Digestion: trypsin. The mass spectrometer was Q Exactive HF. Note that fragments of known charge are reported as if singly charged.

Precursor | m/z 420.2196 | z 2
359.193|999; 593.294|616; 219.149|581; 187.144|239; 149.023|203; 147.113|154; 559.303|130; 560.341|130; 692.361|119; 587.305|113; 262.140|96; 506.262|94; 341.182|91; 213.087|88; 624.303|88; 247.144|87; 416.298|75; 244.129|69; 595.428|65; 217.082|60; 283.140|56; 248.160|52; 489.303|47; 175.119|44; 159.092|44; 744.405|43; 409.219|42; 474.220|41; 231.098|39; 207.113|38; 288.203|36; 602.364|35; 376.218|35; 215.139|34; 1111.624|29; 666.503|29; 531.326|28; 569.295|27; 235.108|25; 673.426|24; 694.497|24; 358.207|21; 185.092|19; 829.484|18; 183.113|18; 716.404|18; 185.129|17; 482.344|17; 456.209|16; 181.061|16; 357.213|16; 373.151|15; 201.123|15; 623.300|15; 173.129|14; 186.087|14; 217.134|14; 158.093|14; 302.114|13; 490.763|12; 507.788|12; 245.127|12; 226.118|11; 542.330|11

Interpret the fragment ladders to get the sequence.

The 2+ precursor at m/z 420.2196 corresponds to a neutral mass of 838.425 Da.

Take water plus a proton (19.018) as the start and read the y series from the C-terminus:
y1 147.113: +128.095 = K
y2 262.140: +115.027 = D
y3 359.193: +97.053 = P
y4 506.262: +147.069 = F
y5 593.294: +87.032 = S
y6 692.361: +99.067 = V
The last y ion falls 147.07 short of MH+, which corresponds to F

Matched to FVSFPDK, 838.423 Da calc.

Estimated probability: 0.99
Assigned peaks: 147.113 is y1+ +K, 262.140 is y2+ +D, 359.193 is y3+ +P, 506.262 is y4+ +F, 593.294 is y5+ +S, 692.361 is y6+ +V, 247.144 is b2+ +FV, 244.129 is y2-H2O+, 341.182 is y3-H2O+, 219.149 is a2+, 185.092 is int. PD-CO, 207.113 is int. SF-CO, 213.087 is int. PD, 217.134 is int. FP-CO, 235.108 is int. SF, 245.127 is int. FP